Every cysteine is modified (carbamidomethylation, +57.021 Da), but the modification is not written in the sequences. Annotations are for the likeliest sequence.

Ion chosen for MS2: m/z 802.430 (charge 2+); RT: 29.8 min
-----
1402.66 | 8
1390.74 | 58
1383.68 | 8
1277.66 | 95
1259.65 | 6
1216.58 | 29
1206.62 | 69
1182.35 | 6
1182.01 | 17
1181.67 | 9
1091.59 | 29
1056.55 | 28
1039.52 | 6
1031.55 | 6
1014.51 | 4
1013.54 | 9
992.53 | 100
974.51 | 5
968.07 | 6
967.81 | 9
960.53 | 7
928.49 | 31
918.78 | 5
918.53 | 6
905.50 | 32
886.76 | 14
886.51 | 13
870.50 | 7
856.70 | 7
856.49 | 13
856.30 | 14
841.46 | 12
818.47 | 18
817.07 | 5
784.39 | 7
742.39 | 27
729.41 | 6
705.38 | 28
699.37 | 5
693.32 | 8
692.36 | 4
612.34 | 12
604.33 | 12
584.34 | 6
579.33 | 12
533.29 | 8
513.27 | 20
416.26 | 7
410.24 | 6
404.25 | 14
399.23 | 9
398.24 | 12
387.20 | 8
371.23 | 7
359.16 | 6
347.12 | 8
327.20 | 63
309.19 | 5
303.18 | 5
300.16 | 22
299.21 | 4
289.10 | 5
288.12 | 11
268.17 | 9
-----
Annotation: {"992.53": "y10", "1277.66": "y13", "1206.62": "y12", "327.20": "b3", "1390.74": "y14", "905.50": "y9", "1091.59": "y11", "705.38": "y7", "300.16": "internal LAD", "513.27": "b5", "818.47": "y8", "404.25": "y4", "612.34": "b6", "604.33": "y6", "398.24": "b4", "288.12": "internal AES", "399.23": "internal VLAD", "533.29": "y5", "584.34": "a6", "359.16": "internal AESA", "1259.65": "y13-H2O", "699.37": "b7", "974.51": "y10-H2O", "309.19": "b3-H2O", "299.21": "a3"}
Candidate peptides:
1. NVLADVSSLTAESAVK (99%)
Modified residues: none | Calculated monoisotopic mass: 1602.8465 Da | Intensity explained: 62% | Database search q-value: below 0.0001 | Measured neutral mass: 1602.845 Da

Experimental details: The specimen is from Myxococcus xanthus DK 1622. Conditions of this sample: strain: DK1622 background; material: cells. Cleaved with trypsin. Fragmentation was carried out by HCD, with Orbitrap Exploris 480 as the instrument.